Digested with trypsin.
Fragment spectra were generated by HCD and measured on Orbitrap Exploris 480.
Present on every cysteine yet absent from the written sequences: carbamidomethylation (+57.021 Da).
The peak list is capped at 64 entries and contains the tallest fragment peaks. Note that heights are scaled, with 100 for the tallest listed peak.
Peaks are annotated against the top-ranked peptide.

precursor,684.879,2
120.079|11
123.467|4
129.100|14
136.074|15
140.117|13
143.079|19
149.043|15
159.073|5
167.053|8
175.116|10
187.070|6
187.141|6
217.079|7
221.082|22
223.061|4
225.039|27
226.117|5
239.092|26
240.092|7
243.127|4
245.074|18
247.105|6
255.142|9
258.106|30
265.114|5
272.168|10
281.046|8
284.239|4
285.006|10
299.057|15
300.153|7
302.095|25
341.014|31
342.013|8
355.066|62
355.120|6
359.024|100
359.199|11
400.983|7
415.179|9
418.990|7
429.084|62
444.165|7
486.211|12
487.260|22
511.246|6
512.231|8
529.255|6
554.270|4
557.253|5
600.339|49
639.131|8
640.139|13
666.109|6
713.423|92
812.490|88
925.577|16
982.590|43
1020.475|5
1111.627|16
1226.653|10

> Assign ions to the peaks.
175.116 → y1
272.168 → y2
359.199 → y3
487.260 → y4
600.339 → y5
713.423 → y6
812.490 → y7
925.577 → y8
982.590 → y9
1111.627 → y10
1226.653 → y11
143.079 → b2
258.106 → b3
444.165 → b5
557.253 → b6
255.142 → y2-NH3
240.092 → b3-H2O
529.255 → a6
300.153 → int(EGL)
302.095 → int(DEG)
415.179 → int(DEGL)

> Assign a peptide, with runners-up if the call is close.
AADEGLVIIQSPR
Confidence: 99%